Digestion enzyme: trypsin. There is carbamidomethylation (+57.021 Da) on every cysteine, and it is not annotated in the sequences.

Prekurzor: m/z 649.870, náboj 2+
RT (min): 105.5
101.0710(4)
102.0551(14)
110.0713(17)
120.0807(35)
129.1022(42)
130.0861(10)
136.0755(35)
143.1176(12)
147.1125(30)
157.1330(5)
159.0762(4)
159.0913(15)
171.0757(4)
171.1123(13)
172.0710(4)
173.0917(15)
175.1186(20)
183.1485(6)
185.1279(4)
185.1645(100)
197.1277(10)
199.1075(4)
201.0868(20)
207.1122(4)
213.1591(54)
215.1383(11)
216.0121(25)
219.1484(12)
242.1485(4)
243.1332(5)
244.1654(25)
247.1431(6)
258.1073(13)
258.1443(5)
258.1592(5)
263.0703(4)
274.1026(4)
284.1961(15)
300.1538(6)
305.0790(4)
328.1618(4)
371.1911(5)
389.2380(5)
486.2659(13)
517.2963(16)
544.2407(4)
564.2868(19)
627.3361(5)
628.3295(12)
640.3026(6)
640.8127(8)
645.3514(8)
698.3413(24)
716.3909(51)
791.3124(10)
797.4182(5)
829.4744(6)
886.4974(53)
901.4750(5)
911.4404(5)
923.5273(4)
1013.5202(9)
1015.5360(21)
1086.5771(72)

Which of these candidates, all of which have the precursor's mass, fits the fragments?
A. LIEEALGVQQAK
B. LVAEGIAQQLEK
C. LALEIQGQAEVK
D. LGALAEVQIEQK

LVAEGIAQQLEK, option B.

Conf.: 99%
Annotated peaks:
mz,ion
101.0710,immonium Q
102.0551,immonium E
129.1022,y1-H2O+
130.0861,y1-NH3+
143.1176,int VA-CO
147.1125,y1+
157.1330,int IA-CO
171.1123,int VA
173.0917,int AE-CO
185.1279,int IA
185.1645,a2+
201.0868,int AE
213.1591,b2+
215.1383,int LE-CO
242.1485,int QL
243.1332,int LE
258.1073,int AEG
258.1443,y2-H2O+
284.1961,b3+
300.1538,int VAE
328.1618,int AQQ
371.1911,int QLE
389.2380,y3+
517.2963,y4+
628.3295,y5-NH3+
645.3514,y5+
716.3909,y6+
829.4744,y7+
886.4974,y8+
1015.5360,y9+
1086.5771,y10+